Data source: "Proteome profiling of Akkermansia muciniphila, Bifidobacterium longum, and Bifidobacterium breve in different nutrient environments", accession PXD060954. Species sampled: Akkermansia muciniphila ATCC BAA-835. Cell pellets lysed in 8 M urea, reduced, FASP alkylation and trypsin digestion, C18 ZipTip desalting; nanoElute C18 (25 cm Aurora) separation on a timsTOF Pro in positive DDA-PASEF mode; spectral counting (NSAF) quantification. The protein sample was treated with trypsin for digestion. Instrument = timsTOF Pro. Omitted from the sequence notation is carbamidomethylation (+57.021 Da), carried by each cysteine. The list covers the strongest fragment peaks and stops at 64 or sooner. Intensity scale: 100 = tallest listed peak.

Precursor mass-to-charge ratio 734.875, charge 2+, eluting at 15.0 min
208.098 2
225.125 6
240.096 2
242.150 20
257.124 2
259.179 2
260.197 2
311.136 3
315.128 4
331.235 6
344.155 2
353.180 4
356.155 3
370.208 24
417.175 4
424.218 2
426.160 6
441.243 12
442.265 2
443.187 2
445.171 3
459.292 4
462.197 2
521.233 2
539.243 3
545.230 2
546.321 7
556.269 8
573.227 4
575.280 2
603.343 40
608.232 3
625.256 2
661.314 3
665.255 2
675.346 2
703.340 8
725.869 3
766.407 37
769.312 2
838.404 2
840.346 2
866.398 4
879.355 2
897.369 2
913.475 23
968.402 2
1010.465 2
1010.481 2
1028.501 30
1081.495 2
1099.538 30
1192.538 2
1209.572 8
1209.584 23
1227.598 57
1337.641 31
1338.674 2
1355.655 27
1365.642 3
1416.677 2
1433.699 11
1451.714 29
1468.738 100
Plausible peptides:
1. LQQADFYGSQALK | 0.99
Molecular formula: C66H101N17O21
Calculated mass: 1467.7358 Da
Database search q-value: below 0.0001
From protein: Mucin-associated surface protein (MASP) (Amuc_0866, B2UQG4)
Neutral mass: 1467.735 Da
Order taken from the database: L12-K13
Annotation: 225.125 b2-17, 242.150 b2, 257.124 int QQ, 260.197 y2, 311.136 int FY, 315.128 int QAD, 331.235 y3, 344.155 int GSQA, 353.180 b3-17, 370.208 b3, 424.218 b4-17, 441.243 b4, 442.265 y4-17, 443.187 int QQAD, 459.292 y4, 462.197 int QADF, 539.243 b5-17, 546.321 y5, 556.269 b5, 603.343 y6, 675.346 a6, 703.340 b6, 725.869 parent-18^2, 766.407 y7, 838.404 a7, 866.398 b7, 913.475 y8, 1010.465 b9, 1010.481 y9-18, 1028.501 y9, 1099.538 y10, 1209.584 y11-18, 1227.598 y11, 1337.641 y12-18, 1355.655 y12, 1468.738 parent